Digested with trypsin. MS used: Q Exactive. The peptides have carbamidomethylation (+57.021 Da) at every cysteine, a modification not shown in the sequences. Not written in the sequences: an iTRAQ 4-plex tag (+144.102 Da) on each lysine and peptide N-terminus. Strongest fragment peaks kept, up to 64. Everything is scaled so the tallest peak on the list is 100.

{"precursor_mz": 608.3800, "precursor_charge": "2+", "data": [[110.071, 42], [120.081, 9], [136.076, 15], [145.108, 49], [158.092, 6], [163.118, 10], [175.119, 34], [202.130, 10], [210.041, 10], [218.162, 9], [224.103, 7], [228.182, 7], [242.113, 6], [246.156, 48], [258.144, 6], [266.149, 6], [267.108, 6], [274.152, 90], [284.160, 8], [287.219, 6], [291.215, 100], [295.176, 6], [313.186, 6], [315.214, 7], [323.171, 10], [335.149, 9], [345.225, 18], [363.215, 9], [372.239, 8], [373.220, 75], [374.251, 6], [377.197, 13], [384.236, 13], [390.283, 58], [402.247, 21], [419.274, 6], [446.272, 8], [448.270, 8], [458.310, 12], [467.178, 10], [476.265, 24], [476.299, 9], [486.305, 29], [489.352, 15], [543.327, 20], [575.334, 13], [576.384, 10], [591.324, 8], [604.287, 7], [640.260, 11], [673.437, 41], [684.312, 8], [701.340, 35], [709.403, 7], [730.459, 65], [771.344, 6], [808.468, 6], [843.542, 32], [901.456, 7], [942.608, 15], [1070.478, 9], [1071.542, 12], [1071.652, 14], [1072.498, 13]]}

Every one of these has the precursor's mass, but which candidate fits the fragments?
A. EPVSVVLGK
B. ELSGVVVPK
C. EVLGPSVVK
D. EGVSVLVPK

C - EVLGPSVVK. Match counts for b and y ions: 3 for A, 3 for B, 12 for C and 3 for D.

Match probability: 0.99
Fragment annotation:
- 145.108: tag ion
- 224.103: int GPS-18
- 242.113: int GPS
- 246.156: a_1
- 266.149: int PSV-18
- 274.152: b_1
- 284.160: int PSV
- 291.215: y_1
- 345.225: a_2
- 373.220: b_2
- 390.283: y_2
- 458.310: a_3
- 486.305: b_3
- 489.352: y_3
- 543.327: b_4
- 576.384: y_4
- 673.437: y_5
- 709.403: b_6-18
- 730.459: y_6
- 808.468: b_7-18
- 843.542: y_7
- 942.608: y_8